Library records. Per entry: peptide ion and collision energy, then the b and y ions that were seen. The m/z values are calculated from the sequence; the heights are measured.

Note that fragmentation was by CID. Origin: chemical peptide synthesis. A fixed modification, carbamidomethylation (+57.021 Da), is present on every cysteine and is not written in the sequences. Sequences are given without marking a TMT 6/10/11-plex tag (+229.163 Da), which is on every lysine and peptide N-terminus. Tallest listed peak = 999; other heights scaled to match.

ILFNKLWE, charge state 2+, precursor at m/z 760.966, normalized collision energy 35
343.254 280 b1
456.338 250 b2
537.857 669 b5^2
594.399 919 b6^2
603.407 140 b3
687.439 999 b7^2
717.450 130 b4
804.482 90 y4
918.525 220 y5
1065.593 370 y6
1074.708 20 b5
1178.677 480 y7
1187.792 30 b6

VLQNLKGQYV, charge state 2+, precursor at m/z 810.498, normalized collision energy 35
329.239 180 b1
442.323 130 b2
570.381 140 b3
577.887 350 b6^2
606.397 120 b7^2
670.427 999 b8^2
684.424 120 b4
751.958 879 b9^2
797.508 100 b5
823.488 110 y5
936.572 90 y6
1050.615 190 y7
1154.766 30 b6
1178.673 160 y8
1211.788 20 b7
1291.757 300 y9

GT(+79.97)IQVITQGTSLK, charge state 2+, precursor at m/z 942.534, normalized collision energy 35
287.192 10 b1
376.276 949 y1
431.763 80 y6^2
468.206 250 b2
482.287 60 y7^2
489.360 150 y2
576.392 300 y3
581.290 60 b3
588.363 150 y9^2
652.393 80 y10^2
677.440 100 y4
709.348 480 b4
734.461 480 y5
799.442 280 y12^2
808.417 609 b5
862.520 470 y6
921.501 849 b6
963.567 809 y7
1022.548 110 b7
1076.651 999 y8
1150.607 160 b8
1175.720 380 y9
1207.629 70 b9
1303.778 669 y10
1395.708 50 b11
1416.862 929 y11
1508.792 270 b12
1597.876 30 y12

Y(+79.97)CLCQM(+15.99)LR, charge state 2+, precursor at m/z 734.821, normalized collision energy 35
288.203 300 y2
362.167 30 y5^2
418.710 30 y6^2
435.238 220 y3
473.200 989 b1
498.725 30 y7^2
563.297 669 y4
633.231 310 b2
723.328 470 y5
746.315 549 b3
836.412 140 y6
906.345 759 b4
996.442 480 y7
1034.404 999 b5
1181.439 420 b6
1294.523 719 b7

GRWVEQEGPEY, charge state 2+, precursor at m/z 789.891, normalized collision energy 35
408.177 60 y3
429.245 100 b5^2
443.293 30 b2
465.198 60 y4
493.274 50 b6^2
557.796 519 b7^2
586.307 190 b8^2
594.241 20 y5
629.372 30 b3
634.833 160 b9^2
646.799 50 y10^2
699.354 999 b10^2
722.299 30 y6
728.440 90 b4
857.483 170 b5
950.410 20 y8
985.542 70 b6
1114.584 170 b7
1136.490 20 y9
1171.606 110 b8